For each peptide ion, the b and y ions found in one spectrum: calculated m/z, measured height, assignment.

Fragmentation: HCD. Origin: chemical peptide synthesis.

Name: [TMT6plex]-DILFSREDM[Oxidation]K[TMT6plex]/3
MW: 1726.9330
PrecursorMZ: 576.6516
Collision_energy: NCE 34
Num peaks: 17
319.673 1 y3^2
345.197 20 b1
376.276 17 y1
458.281 12 b2
481.287 14 b6^2
505.761 3 y6^2
523.311 20 y2
545.808 6 b7^2
579.295 3 y7^2
603.322 100 b8^2
635.837 4 y8^2
638.338 6 y3
676.840 2 b9^2
692.379 10 y9^2
718.434 18 b4
767.381 5 y4
805.466 5 b5

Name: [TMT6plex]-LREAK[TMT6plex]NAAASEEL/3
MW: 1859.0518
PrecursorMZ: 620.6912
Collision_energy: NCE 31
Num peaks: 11
132.102 100 y1
250.181 8 b2^2
261.145 31 y2
314.703 15 b3^2
528.850 8 b5^2
585.872 15 b6^2
656.909 46 b8^2
692.427 54 b9^2
735.943 38 b10^2
800.465 92 b11^2
864.986 92 b12^2

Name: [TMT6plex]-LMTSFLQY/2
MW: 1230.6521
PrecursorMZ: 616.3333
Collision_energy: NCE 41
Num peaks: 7
182.081 20 y1
343.254 28 b1
474.295 22 b2
575.342 38 b3
662.374 100 b4
809.443 53 b5
922.527 4 b6

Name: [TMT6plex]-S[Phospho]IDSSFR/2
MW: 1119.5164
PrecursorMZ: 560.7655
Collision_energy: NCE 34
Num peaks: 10
175.119 50 y1
322.187 9 y2
397.169 16 b1
409.219 6 y3
496.251 100 y4
611.278 11 y5
625.280 23 b3
712.312 3 b4
724.362 15 y6
946.412 3 b6

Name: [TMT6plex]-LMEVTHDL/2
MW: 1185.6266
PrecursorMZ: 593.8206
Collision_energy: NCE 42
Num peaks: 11
132.102 2 y1
247.129 3 y2
343.254 29 b1
384.188 14 y3
470.760 2 b6^2
474.295 28 b2
485.235 2 y4
528.273 4 b7^2
603.337 100 b3
702.406 44 b4
803.453 27 b5

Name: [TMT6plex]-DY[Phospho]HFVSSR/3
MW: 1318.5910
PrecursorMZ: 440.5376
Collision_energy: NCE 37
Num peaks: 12
175.119 46 y1
262.151 8 y2
345.197 68 b1
363.147 81 b3^2
366.693 9 y6^2
436.681 9 b4^2
448.251 100 y4
488.208 5 y7^2
588.227 38 b2
595.320 81 y5
725.286 39 b3
732.379 3 y6

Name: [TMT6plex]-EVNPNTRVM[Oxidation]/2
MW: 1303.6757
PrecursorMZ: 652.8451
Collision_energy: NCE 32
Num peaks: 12
166.053 29 y1
359.213 71 b1
458.281 43 b2
520.788 100 b7^2
570.322 43 b8^2
572.324 100 b3
669.377 29 b4
733.366 29 y6
783.420 43 b5
847.409 29 y7
884.468 14 b6
946.477 29 y8

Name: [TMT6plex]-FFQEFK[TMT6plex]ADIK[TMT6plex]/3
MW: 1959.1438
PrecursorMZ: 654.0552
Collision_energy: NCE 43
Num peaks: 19
376.276 53 y1
377.239 60 b1
489.360 100 y2
516.845 6 y5^2
524.307 29 b2
590.379 15 y6^2
604.387 21 y3
643.371 11 b6^2
652.366 25 b3
654.900 7 y7^2
675.424 25 y4
678.889 4 b7^2
718.929 8 y8^2
736.403 38 b8^2
781.408 27 b4
792.464 12 y9^2
928.477 11 b5
1032.682 2 y5
1179.750 2 y6

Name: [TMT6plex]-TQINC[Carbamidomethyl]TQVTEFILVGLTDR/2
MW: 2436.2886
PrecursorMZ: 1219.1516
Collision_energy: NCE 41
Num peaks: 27
175.119 57 y1
290.146 5 y2
331.218 50 b1
391.194 7 y3
459.276 100 b2
504.278 6 y4
561.299 28 y5
572.361 33 b3
660.367 19 y6
686.403 37 b4
773.452 20 y7
846.434 28 b5
886.536 11 y8
947.482 28 b6
1033.604 29 y9
1075.540 43 b7
1162.647 14 y10
1174.609 24 b8
1263.694 24 y11
1275.656 10 b9
1362.763 16 y12
1404.699 12 b10
1490.821 8 y13
1551.767 7 b11
1591.869 12 y14
1751.900 7 y15
1865.943 6 y16

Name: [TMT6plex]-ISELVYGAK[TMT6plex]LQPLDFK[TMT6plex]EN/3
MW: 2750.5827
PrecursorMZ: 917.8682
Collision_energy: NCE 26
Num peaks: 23
343.254 18 b1
430.286 3 b2
546.300 5 y7^2
559.329 9 b3
610.330 1 y8^2
619.361 3 y3
672.413 6 b4
710.434 25 b9^2
766.430 30 y4
766.976 38 b10^2
771.481 9 b5
831.006 100 b11^2
845.501 7 y10^2
881.019 4 y11^2
881.457 4 y5
909.530 9 y12^2
936.074 4 b13^2
991.062 6 y13^2
991.566 7 b7
993.587 26 b14^2
1091.593 14 y7
1205.175 4 y17^2
1219.652 1 y8